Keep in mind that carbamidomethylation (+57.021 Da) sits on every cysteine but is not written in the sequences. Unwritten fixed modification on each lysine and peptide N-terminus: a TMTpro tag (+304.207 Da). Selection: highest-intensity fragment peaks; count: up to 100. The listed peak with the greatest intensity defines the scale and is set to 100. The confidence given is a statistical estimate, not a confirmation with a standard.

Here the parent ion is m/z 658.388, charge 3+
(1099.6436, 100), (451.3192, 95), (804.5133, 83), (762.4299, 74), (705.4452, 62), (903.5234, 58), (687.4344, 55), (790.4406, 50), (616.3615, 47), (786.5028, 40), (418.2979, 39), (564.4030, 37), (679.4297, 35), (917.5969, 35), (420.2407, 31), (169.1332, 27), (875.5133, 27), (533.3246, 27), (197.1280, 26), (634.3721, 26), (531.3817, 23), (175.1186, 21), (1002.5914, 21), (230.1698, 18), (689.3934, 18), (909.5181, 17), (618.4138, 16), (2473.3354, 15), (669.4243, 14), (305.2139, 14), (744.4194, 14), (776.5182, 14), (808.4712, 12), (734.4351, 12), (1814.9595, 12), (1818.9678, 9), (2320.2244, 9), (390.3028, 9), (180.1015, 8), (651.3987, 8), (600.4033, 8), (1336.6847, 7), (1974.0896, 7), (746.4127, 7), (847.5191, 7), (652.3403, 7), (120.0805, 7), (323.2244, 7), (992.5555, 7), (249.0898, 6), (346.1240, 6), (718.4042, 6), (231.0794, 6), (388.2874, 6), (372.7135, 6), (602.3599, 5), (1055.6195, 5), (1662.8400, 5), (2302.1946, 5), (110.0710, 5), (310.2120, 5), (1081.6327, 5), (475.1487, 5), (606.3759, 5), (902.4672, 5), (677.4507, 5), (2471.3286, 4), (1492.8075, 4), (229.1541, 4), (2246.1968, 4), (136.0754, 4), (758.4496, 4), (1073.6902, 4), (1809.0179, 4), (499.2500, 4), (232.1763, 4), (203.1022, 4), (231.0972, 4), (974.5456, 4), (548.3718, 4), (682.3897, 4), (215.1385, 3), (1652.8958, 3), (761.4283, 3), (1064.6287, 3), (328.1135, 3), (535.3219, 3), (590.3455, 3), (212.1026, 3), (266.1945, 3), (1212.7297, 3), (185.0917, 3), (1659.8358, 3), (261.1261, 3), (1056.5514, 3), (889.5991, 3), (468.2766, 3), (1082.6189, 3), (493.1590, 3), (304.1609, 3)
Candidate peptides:
  IISSVIM(ox)TEDIK (prob. 0.99)
Modifications: oxidation on M7
Theoretical neutral mass: 1972.1412 Da
Explained intensity: 41%
Bond coverage: 11 of 11
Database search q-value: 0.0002
Species: Mus musculus
Measured neutral mass: 1972.142 Da
Order not shown by the fragments: none
Ion assignments: 305.2139: whole tag, 328.1135: int(TED-H2O), 346.1240: int(TED), 390.3028: a(1), 418.2979: b(1), 451.3192: y(1), 493.1590: int(M(ox)TED), 531.3817: b(2), 564.4030: y(2), 600.4033: b(3)-H2O, 618.4138: b(3), 677.4507: a(4), 679.4297: y(3), 687.4344: b(4)-H2O, 705.4452: b(4), 776.5182: a(5), 786.5028: b(5)-H2O, 804.5133: b(5), 808.4712: y(4), 889.5991: a(6), 909.5181: y(5), 917.5969: b(6), 992.5555: y(6)-CH4SO, 1056.5514: y(6), 1064.6287: b(7)

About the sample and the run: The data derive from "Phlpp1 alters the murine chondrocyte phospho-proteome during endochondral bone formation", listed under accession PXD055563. Organism: Mus musculus. The sample was digested using trypsin. Tandem mass spectra were obtained on Orbitrap Fusion Lumos.